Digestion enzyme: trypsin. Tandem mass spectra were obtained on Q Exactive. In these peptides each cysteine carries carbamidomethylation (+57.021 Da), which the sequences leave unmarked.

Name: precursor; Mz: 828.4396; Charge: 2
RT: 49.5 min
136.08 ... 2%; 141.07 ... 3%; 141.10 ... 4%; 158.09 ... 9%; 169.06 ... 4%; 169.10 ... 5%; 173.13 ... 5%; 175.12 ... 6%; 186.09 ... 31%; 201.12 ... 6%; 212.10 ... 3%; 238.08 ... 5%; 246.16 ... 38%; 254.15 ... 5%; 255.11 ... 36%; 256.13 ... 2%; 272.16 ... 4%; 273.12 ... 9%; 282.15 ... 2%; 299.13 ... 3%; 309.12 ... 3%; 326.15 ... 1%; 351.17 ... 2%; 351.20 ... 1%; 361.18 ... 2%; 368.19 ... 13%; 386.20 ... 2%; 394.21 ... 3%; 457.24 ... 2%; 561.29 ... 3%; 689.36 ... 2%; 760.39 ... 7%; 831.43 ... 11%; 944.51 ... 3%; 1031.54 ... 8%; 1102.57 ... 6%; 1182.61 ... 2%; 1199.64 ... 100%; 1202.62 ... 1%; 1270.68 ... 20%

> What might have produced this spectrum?
NASLAPASLAAQTVDAR [0.99]

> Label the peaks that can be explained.
175.12 -> y1, 246.16 -> y2, 361.18 -> y3, 561.29 -> y5, 689.36 -> y6, 760.39 -> y7, 831.43 -> y8, 944.51 -> y9, 1031.54 -> y10, 1102.57 -> y11, 1199.64 -> y12, 1270.68 -> y13, 186.09 -> b2, 273.12 -> b3, 386.20 -> b4, 457.24 -> b5, 1182.61 -> y12-NH3, 169.06 -> b2-NH3, 255.11 -> b3-H2O, 368.19 -> b4-H2O, 158.09 -> a2, 141.10 -> AP-CO internal, 169.10 -> AP internal, 173.13 -> SL-CO internal, 201.12 -> SL internal, 254.15 -> ASL-H2O internal, 272.16 -> ASL internal

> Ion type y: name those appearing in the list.
y1, y2, y3, y5, y6, y7, y8, y9, y10, y11, y12 and y13.

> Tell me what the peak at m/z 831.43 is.
m/z 831.43 is labelled y8, which refers to the last 8 residues (AAQTVDAR), charge 1+.

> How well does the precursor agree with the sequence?
Computed m/z 828.4392, giving +0.5 ppm error.